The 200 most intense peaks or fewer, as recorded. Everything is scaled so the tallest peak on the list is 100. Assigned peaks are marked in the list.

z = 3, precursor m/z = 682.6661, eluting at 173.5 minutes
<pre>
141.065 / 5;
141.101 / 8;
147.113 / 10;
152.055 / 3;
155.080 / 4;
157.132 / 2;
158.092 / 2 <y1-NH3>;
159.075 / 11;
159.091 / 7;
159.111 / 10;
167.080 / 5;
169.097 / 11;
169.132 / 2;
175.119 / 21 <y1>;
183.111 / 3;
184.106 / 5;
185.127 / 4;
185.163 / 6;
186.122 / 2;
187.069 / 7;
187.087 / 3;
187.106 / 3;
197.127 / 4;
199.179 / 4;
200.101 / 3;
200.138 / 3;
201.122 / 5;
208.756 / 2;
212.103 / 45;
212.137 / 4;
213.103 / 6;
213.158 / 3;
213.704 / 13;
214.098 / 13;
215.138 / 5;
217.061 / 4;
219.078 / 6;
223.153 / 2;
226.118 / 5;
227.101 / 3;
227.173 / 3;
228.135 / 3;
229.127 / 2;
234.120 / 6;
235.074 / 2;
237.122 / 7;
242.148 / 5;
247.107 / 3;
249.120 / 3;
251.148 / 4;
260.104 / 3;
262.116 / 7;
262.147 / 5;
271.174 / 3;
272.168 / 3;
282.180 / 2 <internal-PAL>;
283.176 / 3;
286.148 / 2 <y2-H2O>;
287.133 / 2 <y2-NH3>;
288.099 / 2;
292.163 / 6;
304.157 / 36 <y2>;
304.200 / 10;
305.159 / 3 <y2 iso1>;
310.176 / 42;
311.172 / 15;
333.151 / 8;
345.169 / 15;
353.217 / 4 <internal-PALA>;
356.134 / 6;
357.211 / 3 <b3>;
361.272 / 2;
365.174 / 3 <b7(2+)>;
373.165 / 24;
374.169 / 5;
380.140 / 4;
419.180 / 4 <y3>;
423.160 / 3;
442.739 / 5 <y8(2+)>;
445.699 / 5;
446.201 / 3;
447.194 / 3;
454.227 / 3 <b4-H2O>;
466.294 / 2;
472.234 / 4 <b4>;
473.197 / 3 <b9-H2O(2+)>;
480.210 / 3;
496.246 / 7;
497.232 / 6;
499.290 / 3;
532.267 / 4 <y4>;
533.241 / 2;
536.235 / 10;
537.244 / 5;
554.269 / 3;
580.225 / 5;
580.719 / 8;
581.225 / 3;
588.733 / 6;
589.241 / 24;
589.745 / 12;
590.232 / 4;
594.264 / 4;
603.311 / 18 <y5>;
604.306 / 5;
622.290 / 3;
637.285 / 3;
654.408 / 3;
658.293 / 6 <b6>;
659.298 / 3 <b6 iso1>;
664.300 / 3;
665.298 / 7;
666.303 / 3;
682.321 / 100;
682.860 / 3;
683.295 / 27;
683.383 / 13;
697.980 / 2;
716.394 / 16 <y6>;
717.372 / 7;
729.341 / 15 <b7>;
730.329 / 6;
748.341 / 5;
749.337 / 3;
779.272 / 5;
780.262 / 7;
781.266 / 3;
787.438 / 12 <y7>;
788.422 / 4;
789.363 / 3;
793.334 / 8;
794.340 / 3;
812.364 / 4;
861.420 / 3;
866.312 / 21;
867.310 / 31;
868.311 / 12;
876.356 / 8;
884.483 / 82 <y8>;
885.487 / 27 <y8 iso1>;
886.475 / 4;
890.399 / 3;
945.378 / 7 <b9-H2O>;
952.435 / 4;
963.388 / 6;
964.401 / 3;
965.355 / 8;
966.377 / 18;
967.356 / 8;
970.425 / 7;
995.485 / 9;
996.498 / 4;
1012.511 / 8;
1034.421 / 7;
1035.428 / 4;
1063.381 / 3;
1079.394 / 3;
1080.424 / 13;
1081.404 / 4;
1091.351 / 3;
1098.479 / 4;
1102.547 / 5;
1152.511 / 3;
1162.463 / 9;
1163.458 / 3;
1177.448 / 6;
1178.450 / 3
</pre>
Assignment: KIDDGEAM(+15.99)SAQPALALDER (0.99)
Modifications: oxidation on M8
Monoisotopic mass: 2044.9735 Da
Error: +1.4 ppm
Matched intensity: 22%
Cleavages seen: 12 of 18
Source protein: Microtubule associated protein 1B (MAP1B, F6RH40)
Residues: 1349-1367
Taxon: Callithrix jacchus
Observed mass: 2044.976 Da

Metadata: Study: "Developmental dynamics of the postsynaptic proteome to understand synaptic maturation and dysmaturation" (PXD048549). Species in the dataset: Callithrix jacchus and Mus musculus. Recorded for this sample: health: normal; time: adult; extract: postsynaptic density fraction. Proteins were digested with trypsin. The peptide ions were fragmented by HCD; the mass spectrometer was Q Exactive HF-X.